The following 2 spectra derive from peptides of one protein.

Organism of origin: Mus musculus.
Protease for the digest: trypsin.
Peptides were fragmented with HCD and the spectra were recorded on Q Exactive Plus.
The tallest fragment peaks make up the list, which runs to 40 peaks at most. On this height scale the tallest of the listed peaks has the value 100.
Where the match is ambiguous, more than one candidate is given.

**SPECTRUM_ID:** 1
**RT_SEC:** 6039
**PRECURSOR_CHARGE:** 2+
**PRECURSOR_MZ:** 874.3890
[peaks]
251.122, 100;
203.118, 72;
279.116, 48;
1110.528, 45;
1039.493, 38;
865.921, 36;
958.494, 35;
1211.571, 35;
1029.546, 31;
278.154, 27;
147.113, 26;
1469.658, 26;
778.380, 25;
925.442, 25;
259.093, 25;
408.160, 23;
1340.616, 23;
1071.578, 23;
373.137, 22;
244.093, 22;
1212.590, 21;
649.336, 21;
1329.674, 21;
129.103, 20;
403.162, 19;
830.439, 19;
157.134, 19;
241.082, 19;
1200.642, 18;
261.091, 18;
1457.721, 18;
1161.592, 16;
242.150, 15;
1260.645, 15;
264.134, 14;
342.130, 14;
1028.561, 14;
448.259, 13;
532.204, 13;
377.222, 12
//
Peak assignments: {"y1": 147.113, "y2": 278.154, "y3": 377.222, "y4": 448.259, "y6": 649.336, "y7": 778.380, "y8": 925.442, "y9": 1039.493, "y10": 1110.528, "y11": 1211.571, "y12": 1340.616, "y13": 1469.658, "b2": 279.116, "b3": 408.160, "y1-H2O": 129.103, "a2": 251.122, "EE-H2O internal": 241.082, "EE internal": 259.093, "ME internal": 261.091}
Putative peptide: FMEETANFESNAVMK
Estimated probability: 99%

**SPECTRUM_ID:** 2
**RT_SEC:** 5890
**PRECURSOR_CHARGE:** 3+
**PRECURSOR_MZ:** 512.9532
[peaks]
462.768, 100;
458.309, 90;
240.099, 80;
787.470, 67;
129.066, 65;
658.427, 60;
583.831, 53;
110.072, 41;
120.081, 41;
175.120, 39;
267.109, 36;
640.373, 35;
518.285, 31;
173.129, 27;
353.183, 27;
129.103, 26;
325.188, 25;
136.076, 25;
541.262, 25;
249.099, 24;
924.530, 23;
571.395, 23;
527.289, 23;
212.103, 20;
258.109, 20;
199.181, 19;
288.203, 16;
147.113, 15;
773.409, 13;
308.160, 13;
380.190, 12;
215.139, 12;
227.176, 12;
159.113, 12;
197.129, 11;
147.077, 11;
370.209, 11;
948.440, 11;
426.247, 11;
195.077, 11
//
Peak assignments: {"y1": 175.120, "y2": 288.203, "y4": 458.309, "y5": 571.395, "y6": 658.427, "y7": 787.470, "y8": 924.530, "y8++": 462.768, "y9++": 527.289, "y10++": 583.831, "y11++": 640.373, "b2": 258.109, "y9-H2O++": 518.285, "b2-H2O": 240.099, "b3-H2O": 353.183, "b8-H2O": 948.440, "IL-CO internal": 199.181, "IL internal": 227.176, "EH-H2O internal": 249.099, "EH internal": 267.109, "Imm-H": 110.072}
Putative peptide: EQILEHESIGLLR
Estimated probability: 99%

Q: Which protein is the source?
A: Serine/threonine-protein kinase ATR (Atr, Q9JKK8).